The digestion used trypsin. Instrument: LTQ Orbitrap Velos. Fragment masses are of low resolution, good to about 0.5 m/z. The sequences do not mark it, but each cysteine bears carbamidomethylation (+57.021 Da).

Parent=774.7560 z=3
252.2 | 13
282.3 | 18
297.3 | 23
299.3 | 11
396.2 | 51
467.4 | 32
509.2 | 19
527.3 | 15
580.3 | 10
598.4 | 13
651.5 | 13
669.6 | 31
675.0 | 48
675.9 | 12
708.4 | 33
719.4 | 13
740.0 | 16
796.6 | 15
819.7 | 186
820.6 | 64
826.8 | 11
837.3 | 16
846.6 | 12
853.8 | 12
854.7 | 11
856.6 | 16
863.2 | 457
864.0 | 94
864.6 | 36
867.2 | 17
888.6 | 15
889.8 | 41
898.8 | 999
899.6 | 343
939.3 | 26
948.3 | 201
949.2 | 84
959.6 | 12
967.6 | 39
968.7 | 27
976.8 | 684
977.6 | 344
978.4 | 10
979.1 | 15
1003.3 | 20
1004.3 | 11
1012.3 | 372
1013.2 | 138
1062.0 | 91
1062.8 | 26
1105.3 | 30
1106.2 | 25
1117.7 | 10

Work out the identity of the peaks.
467.4 = y8 2+; 669.6 = y12 2+; 819.7 = y15 2+; 863.2 = y16 2+; 898.8 = y17 2+; 948.3 = y18 2+; 976.8 = y19 2+; 1012.3 = y20 2+; 1062.0 = y21 2+; 1105.3 = y22 2+

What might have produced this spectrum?
ISVAGVASSNVGYLAHAIHQVTK, probability 0.99

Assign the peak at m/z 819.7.
The peak at m/z 819.7 comes from y15 2+, that is, the last 15 residues (SNVGYLAHAIHQVTK), charge 2+.

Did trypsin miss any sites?
No missed sites.

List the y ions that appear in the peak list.
y8, y12, y15, y16, y17, y18, y19, y20, y21 and y22.

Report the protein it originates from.
Aspartate aminotransferase, mitochondrial (GOT2, P00508), residues 401 to 423.